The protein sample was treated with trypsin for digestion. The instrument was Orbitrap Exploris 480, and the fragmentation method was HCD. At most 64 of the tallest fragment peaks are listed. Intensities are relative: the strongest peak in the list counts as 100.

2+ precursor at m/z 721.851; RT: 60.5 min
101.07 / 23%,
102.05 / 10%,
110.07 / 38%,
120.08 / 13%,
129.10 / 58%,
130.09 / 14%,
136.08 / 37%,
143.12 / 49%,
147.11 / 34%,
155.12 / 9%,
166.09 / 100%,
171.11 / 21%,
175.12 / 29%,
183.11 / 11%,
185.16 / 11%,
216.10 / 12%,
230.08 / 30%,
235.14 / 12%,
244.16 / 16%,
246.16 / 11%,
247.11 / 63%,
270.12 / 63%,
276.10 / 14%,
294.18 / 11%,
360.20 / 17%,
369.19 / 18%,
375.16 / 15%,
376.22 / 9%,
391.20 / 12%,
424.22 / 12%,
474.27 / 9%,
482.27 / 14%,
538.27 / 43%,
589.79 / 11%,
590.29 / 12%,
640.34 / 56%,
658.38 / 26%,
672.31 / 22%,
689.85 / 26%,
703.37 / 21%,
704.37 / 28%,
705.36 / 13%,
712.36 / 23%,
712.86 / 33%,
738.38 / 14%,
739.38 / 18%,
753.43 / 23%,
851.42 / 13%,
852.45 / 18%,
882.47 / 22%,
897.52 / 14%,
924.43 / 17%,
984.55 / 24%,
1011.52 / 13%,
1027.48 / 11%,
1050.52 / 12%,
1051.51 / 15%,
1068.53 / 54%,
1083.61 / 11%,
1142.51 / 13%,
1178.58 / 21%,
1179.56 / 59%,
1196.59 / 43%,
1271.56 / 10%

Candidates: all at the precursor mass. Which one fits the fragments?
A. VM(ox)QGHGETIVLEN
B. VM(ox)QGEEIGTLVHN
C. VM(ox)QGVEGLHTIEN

The answer is VM(ox)QGEEIGTLVHN, option B.

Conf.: 0.99
Fragment ions: 247.11 -> b2, 270.12 -> y2, 1179.56 -> y11-NH3, 640.34 -> y6, 1068.53 -> y10, 1196.59 -> y11, 110.07 -> imm H, 689.85 -> precursor-CH4SO++, 101.07 -> imm Q, 753.43 -> y7, 882.47 -> y8, 672.31 -> y12++, 1178.58 -> y11-H2O, 369.19 -> y3, 375.16 -> b3, 1051.51 -> y10-NH3, 482.27 -> y4, 1011.52 -> y9, 590.29 -> y11-NH3++, 1050.52 -> y10-H2O, 589.79 -> y11-H2O++, 183.11 -> b2-CH4SO, 102.05 -> imm E